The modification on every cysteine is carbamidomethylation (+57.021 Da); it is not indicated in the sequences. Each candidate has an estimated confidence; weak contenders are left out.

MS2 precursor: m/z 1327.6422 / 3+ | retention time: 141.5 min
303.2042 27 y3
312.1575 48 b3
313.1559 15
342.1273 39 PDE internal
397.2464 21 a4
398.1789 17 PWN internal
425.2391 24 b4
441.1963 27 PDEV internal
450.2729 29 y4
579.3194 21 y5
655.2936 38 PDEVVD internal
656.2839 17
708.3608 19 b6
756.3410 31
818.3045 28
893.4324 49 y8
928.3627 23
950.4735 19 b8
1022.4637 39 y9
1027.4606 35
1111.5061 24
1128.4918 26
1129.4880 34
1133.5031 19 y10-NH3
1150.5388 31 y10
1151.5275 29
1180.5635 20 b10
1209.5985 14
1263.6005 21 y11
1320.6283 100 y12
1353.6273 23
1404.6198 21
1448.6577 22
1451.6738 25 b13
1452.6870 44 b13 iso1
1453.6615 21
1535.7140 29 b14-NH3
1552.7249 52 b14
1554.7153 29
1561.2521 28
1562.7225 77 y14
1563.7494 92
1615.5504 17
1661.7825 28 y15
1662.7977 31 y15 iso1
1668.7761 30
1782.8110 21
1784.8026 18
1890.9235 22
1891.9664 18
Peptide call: VDPIPWNQTEGDVTPDEVVDLVNQGLQEGEQEFGVK (0.90)
Modified residues: none
Error: +2.1 ppm
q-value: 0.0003
Protein: Adenosine deaminase (Ada, G3HLR7)
Taxon: Cricetulus griseus
Observed mass: 3979.905 Da
Order not shown by the fragments: V1-P3, P5-W6, N7-Q8, T9-E10, G11-V13, P15-L21, N23-Q24, G29-Q31, G34-K36

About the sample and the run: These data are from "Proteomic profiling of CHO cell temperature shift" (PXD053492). Taxonomy: Cricetulus griseus. Experimental condition: strain: CHO-K1 (monoclonal antibody producing); material: cells; medium: SFM-II; treatment: temperature shift to 31 °C. Proteins were cut into peptides with trypsin. Tandem mass spectra were obtained on Orbitrap Eclipse by means of HCD fragmentation.